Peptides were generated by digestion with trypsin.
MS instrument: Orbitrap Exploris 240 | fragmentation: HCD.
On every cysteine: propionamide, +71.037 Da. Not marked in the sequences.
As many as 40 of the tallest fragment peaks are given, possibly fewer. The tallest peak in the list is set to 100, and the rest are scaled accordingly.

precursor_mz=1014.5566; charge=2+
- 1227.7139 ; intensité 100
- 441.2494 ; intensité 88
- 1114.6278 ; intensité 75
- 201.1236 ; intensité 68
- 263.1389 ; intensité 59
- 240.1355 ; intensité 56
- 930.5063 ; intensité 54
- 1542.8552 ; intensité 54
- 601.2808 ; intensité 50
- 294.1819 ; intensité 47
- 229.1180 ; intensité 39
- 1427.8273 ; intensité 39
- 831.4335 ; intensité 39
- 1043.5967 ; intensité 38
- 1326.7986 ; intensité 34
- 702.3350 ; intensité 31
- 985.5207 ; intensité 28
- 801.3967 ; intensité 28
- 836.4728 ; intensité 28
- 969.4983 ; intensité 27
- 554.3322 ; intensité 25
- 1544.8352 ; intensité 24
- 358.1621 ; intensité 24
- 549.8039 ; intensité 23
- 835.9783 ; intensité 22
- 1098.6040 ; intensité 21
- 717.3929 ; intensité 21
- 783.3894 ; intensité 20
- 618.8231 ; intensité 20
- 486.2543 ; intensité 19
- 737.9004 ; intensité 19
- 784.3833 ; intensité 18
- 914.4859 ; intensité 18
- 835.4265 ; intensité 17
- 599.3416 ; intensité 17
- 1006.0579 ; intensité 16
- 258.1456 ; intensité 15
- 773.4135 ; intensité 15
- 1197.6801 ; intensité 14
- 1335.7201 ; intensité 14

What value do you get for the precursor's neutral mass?
2027.099 Da [(m/z − 1.00728) × 2].

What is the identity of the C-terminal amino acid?
K = lysine.

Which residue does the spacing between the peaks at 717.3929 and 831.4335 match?
For a gap of 114.0406, the match is asparagine (N), with residue mass 114.0429.

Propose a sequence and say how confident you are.
DLEKDTVLALVNYIFFK
Posterior probability: 99%
Runners-up: n/a

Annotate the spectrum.
294.18 y2 | 441.25 y3 | 554.33 y4 | 717.39 y5 | 831.43 y6 | 930.51 y7 | 1043.60 y8 | 1114.63 y9 | 1227.71 y10 | 1326.80 y11 | 1427.83 y12 | 1542.86 y13 | 835.98 y14 2+ | 229.12 b2 | 358.16 b3 | 486.25 b4 | 601.28 b5 | 702.34 b6 | 801.40 b7 | 914.49 b8 | 985.52 b9 | 1098.60 b10 | 549.80 b10 2+ | 1197.68 b11 | 599.34 b11 2+ | 737.90 b13 2+ | 783.39 b7-H2O | 784.38 b7-NH3 | 201.12 a2 | 1006.06 precursor-NH3 2+ | 240.14 EK-H2O internal | 258.15 EK internal | 836.47 y14 2+ M+1

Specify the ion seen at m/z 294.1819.
The m/z 294.1819 peak is y2, meaning the last 2 residues (FK), charge 1+.

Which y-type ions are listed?
y2, y3, y4, y5, y6, y7, y8, y9, y10, y11, y12, y13 and y14.

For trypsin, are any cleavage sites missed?
1 in total, after K4.

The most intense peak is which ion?
Peak m/z 1227.7139 -> y10: the last 10 residues (LALVNYIFFK), charge 1+.